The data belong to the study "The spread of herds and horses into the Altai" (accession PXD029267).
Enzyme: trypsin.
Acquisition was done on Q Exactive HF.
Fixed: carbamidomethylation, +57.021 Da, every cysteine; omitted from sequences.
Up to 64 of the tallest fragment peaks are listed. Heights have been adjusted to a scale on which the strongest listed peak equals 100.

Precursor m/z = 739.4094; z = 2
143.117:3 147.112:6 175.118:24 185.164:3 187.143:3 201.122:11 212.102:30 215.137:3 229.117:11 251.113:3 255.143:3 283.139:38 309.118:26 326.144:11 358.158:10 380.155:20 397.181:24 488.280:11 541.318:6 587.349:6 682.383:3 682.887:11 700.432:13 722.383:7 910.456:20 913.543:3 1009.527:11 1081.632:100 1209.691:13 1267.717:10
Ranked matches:
* NPGGAPANVLVALQ(+0.98)R (95%)
Monoisotopic mass: 1476.8049 Da
Mass error: -0.4 ppm
Cleavages seen: 10 of 14
Neutral mass: 1476.804 Da
Fragment assignments: 175.12 -> y1, 488.28 -> y4, 587.35 -> y5, 700.43 -> y6, 913.54 -> y8, 1081.63 -> y10, 541.32 -> y10++, 1209.69 -> y12, 682.38 -> y14++, 212.10 -> b2, 326.14 -> b4, 397.18 -> b5, 251.11 -> b3-H2O, 309.12 -> b4-NH3, 380.16 -> b5-NH3, 283.14 -> internal PAN